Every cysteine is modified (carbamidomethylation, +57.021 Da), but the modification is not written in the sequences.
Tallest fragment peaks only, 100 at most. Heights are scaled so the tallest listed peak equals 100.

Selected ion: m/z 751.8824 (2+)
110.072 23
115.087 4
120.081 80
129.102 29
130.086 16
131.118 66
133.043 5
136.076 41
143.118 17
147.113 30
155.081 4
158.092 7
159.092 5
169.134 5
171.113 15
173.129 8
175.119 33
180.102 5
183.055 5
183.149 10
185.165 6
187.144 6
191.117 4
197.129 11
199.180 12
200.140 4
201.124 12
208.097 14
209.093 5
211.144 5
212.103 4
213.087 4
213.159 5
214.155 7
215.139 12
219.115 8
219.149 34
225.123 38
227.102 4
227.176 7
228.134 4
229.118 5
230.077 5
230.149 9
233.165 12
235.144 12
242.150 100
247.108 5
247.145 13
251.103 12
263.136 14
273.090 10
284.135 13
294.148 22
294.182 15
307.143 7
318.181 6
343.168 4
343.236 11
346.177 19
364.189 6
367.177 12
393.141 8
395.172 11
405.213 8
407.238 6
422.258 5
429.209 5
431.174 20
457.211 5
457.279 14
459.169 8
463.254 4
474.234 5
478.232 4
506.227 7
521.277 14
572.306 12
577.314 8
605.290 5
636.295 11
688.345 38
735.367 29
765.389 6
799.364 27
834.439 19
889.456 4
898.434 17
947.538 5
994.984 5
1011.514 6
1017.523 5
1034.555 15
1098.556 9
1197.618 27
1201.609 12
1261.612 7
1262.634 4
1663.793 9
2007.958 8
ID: LQYSLVYDNLM(+15.99)K (99%)
PTMs: oxidation on M11 | Chemical formula: C68H107N15O21S | Calculated monoisotopic mass: 1501.7487 Da | Precursor mass error: +1.1 ppm | Explained intensity: 42% | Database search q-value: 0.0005 | Order not shown by the fragments: L1-Q2, Y7-D8, N9-L10
Peak annotations: b2 242.150 | immonium Y 136.076 | b2-NH3 225.123 | y1 147.113 | y6-CH4SO 735.367 | y1-H2O 129.102 | y6 799.364 | y10-CH4SO 1197.618 | y2 294.148 | y7-CH4SO 834.439 | int(YSL-H2O) 346.177 | y7 898.434 | y1-NH3 130.086 | y9-CH4SO 1034.555 | y4-CH4SO 457.279 | y4 521.277 | y5-CH4SO 572.306 | y3-CH4SO 343.236 | y9 1098.556 | y2-CH4SO 230.149 | int(YDN) 393.141 | b3 405.213 | a2 214.155 | y10 1261.612 | int(YDNL) 506.227 | int(YSL) 364.189 | y8 1011.514 | b4-H2O 474.234 | int(YSLV) 463.254

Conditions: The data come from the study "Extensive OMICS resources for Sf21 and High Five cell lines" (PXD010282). The study's record names Spodoptera frugiperda and Trichoplusia ni. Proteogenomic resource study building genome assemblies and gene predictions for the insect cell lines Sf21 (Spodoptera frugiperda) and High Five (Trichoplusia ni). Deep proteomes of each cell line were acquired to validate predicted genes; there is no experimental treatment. Sample conditions: strain: Sf21; material: cells; extract: tryptic peptides, high pH reversed-phase prefractionated; method: MaxQuant Andromeda peak list, HCD FTMS. Digested with trypsin. Where isotope peaks gave a fragment's charge, it was converted to its singly charged m/z.